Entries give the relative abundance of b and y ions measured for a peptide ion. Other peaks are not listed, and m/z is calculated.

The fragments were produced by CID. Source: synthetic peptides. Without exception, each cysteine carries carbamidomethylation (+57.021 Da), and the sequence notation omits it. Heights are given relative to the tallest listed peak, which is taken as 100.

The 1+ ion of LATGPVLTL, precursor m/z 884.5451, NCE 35
700.424 100 = y7
652.403 82 = b7
753.451 46 = b8
599.376 34 = y6
539.319 31 = b6
542.355 23 = y5
440.250 7 = b5
771.461 5 = y8

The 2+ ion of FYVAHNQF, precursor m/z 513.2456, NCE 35
715.352 100 = y6
311.139 53 = b2
616.284 32 = y5
430.706 30 = b7(2+)
860.405 24 = b7
410.207 15 = b3
408.188 14 = y3
166.086 10 = y1
481.245 7 = b4
545.247 6 = y4
618.303 6 = b5
732.346 5 = b6
309.655 4 = b5(2+)
366.677 4 = b6(2+)
878.416 4 = y7
439.711 3 = y7(2+)
294.145 2 = y2
358.180 2 = y6(2+)

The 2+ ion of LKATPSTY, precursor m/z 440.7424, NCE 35
467.214 100 = y4
414.271 81 = b4
699.404 34 = b7
639.298 20 = y6
182.081 17 = y1
242.186 15 = b2
598.356 8 = b6
283.129 7 = y2
568.261 5 = y5
350.205 4 = b7(2+)
313.223 3 = b3
370.161 3 = y3
511.324 3 = b5
767.393 3 = y7

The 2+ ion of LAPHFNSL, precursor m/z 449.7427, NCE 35
384.195 100 = b7(2+)
714.357 87 = y6
767.383 52 = b7
185.128 31 = b2
419.240 22 = b4
357.682 15 = y6(2+)
219.134 13 = y2
680.352 12 = b6
132.102 11 = y1
393.201 11 = y7(2+)
785.394 7 = y7
480.245 4 = y4
566.309 4 = b5
333.177 2 = y3

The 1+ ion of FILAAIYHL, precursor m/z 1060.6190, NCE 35
929.524 100 = b8
516.318 26 = b5
792.465 25 = b7
432.224 23 = y3
629.402 23 = b6
800.466 12 = y7
545.308 11 = y4
616.345 10 = y5
687.382 9 = y6
445.281 5 = b4
374.244 3 = b3

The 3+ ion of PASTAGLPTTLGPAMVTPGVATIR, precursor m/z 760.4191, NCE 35
713.430 100 = y7
926.522 73 = y19(2+)
814.478 66 = y8
742.419 45 = y15(2+)
598.320 36 = b7
913.547 33 = y9
841.469 25 = y17(2+)
606.842 22 = y12(2+)
1010.552 17 = b11
407.743 16 = y8(2+)
1269.698 16 = y13
635.353 14 = y13(2+)
357.177 12 = b4
1044.587 11 = y10
1067.573 9 = b12
460.288 8 = y4
616.378 8 = y6
695.372 8 = b8
691.895 6 = y14(2+)
897.468 6 = b10
428.214 5 = b5
485.235 5 = b6
559.356 5 = y5
796.420 5 = b9
1012.564 5 = y21(2+)
389.251 3 = y3
522.797 3 = y10(2+)
558.316 3 = y11(2+)
962.040 3 = y20(2+)
1091.599 3 = y23(2+)
457.277 2 = y9(2+)
792.943 2 = y16(2+)
1056.080 2 = y22(2+)
1235.663 2 = b14
1465.772 2 = b16
1566.820 2 = b17

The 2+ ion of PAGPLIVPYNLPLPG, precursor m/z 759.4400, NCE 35
648.408 100 = b7
870.472 92 = y8
1345.788 35 = b13
549.340 33 = b6
969.540 27 = y9
1135.651 21 = b11
383.229 8 = y4
436.255 3 = b5
908.524 3 = b9
1022.567 3 = b10
496.313 2 = y5
610.356 2 = y6
745.461 1 = b8
1082.625 1 = y10

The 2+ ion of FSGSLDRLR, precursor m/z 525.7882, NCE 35
444.304 100 = y3
408.738 33 = y7(2+)
607.272 31 = b6
876.457 29 = b8
452.254 22 = y8(2+)
288.203 20 = y2
175.119 18 = y1
763.373 15 = b7
235.108 9 = b2
380.227 8 = y6(2+)
492.245 7 = b5
559.331 4 = y4
379.161 3 = b4
816.469 3 = y7
903.501 3 = y8
336.711 2 = y5(2+)
759.447 2 = y6
280.169 1 = y4(2+)
672.415 1 = y5

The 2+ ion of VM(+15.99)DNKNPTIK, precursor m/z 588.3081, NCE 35
538.774 100 = y9(2+)
929.505 79 = y8
458.297 71 = y4
572.340 50 = y5
1029.503 50 = b9
718.319 36 = b6
814.478 36 = y7
465.256 29 = y8(2+)
700.435 29 = y6
247.111 21 = b2
260.197 14 = y2
362.138 14 = b3
408.189 14 = b7(2+)
476.181 14 = b4
515.255 14 = b9(2+)
916.419 14 = b8
604.276 7 = b5
815.372 7 = b7

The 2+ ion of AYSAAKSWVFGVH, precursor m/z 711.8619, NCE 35
1267.647 100 = b12
831.415 90 = y7
676.343 52 = y12(2+)
594.812 51 = y11(2+)
679.341 51 = b7
959.510 46 = y8
459.235 33 = y4
964.489 32 = b9
744.383 28 = y6
1030.547 28 = y9
634.327 22 = b12(2+)
1111.557 20 = b10
592.309 19 = b6
551.296 18 = y10(2+)
558.303 18 = y5
464.214 17 = b5
584.793 17 = b11(2+)
1168.579 17 = b11
312.167 16 = y3
515.777 15 = y9(2+)
865.420 15 = b8
235.108 12 = b2
556.282 12 = b10(2+)
1101.584 12 = y10
1188.616 10 = y11
480.259 8 = y8(2+)
255.145 5 = y2
340.174 5 = b7(2+)
482.748 5 = b9(2+)
322.140 4 = b3
393.177 4 = b4
433.214 4 = b8(2+)
296.658 3 = b6(2+)
416.211 1 = y7(2+)
1351.679 1 = y12

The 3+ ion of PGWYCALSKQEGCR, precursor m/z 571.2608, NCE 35
807.861 100 = y13(2+)
779.350 64 = y12(2+)
686.311 57 = y11(2+)
532.255 39 = b9(2+)
604.779 25 = y10(2+)
649.272 21 = y5
489.245 15 = y8(2+)
392.171 13 = y3
521.214 13 = y4
341.161 9 = b3
864.399 9 = y7
432.703 8 = y7(2+)
524.764 8 = y9(2+)
735.292 8 = b6
596.284 7 = b10(2+)
848.376 7 = b7
504.224 6 = b4
660.806 6 = b11(2+)
777.367 6 = y6
175.119 5 = y1
389.187 4 = y6(2+)
664.255 4 = b5
935.408 4 = b8
769.332 3 = b13(2+)
977.483 3 = y8
1063.503 3 = b9
325.140 2 = y5(2+)
689.316 2 = b12(2+)
1048.520 2 = y9

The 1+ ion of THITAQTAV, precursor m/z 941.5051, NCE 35
824.426 100 = b8
753.389 42 = b7
652.341 39 = b6
524.283 17 = b5
352.198 9 = b3
453.246 8 = b4
703.398 5 = y7
590.314 3 = y6
840.457 2 = y8

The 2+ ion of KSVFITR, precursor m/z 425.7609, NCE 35
722.420 100 = y6
635.388 28 = y5
536.319 22 = y4
389.251 7 = y3
216.134 3 = b2
276.167 3 = y2
175.119 2 = y1
315.203 2 = b3
462.271 2 = b4
575.355 2 = b5
676.403 1 = b6